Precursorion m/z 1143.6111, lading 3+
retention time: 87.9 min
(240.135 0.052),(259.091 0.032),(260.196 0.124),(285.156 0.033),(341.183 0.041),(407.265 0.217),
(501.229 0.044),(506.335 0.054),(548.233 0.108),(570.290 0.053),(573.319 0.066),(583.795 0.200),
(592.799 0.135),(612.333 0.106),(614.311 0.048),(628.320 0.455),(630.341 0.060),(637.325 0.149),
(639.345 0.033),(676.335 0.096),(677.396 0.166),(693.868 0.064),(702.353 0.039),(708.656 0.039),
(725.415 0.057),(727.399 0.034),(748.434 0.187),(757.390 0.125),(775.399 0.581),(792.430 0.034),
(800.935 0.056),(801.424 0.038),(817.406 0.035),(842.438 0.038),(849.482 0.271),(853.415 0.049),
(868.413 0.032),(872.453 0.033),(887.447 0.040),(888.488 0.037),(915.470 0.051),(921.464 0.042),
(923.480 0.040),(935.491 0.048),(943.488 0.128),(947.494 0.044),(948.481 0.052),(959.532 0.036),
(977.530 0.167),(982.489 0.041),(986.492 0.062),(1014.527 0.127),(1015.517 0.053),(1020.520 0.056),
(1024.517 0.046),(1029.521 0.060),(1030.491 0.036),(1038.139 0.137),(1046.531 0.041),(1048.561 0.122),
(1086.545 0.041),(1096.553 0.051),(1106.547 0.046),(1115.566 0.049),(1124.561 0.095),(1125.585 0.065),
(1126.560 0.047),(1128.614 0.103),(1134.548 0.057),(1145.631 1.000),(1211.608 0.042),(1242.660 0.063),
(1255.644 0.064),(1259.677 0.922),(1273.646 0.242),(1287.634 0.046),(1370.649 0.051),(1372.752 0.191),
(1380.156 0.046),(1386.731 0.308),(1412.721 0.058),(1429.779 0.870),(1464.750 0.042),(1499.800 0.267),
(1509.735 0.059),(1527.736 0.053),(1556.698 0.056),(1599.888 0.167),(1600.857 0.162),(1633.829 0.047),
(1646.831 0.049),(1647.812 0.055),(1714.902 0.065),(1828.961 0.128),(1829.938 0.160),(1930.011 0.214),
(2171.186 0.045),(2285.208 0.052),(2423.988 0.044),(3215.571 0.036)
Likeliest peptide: AAEEFKVPAATSAIITNDGIGINPAQTAGNVFLK (prob. 0.90)
Mods: none
Formula: C153H246N40O49
Monoisotopic mass: 3427.7987 Da
Share of listed intensity explained: 73%
Bond coverage: 23 of 33
Source protein: Ubiquitin-fold modifier 1 (UFM1, P61960)
Residues: 36-69
Taxon: Homo sapiens
Neutral mass: 3427.811 Da
Marked peaks: internal PAA at 240.135; internal EE at 259.091; y2 at 260.196; internal GIN at 285.156; internal PAAT at 341.183; y3 at 407.265; y4 at 506.335; b5 at 548.233; y11^2 at 573.319; b12-18^2 at 592.799; b13-18^2 at 628.320; y12^2 at 630.341; b13^2 at 637.325; b6 at 676.335; y6 at 677.396; b14^2 at 693.868; y7 at 748.434; b7-18 at 757.390; b7 at 775.399; b16^2 at 800.935; y8 at 849.482; b8 at 872.453; b18^2 at 915.470; b9 at 943.488; y9-18 at 959.532; b10 at 1014.527; b21-17^2 at 1020.520; b11 at 1115.566; y11-17 at 1128.614; y11 at 1145.631; y12-17 at 1242.660; b13-18 at 1255.644; y12 at 1259.677; b13 at 1273.646; y13 at 1372.752; b14 at 1386.731; y14 at 1429.779; b15 at 1499.800; y16 at 1599.888; b16 at 1600.857; b17 at 1714.902; y18 at 1828.961; b18 at 1829.938; y19 at 1930.011

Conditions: The sample originates from Homo sapiens. Conditions of this sample: material: lung tissue; clinical group: lung adenocarcinoma tumor; method: nanoLC-MS/MS, Q Exactive Plus, data-dependent, label-free. The peptide ions were fragmented by HCD.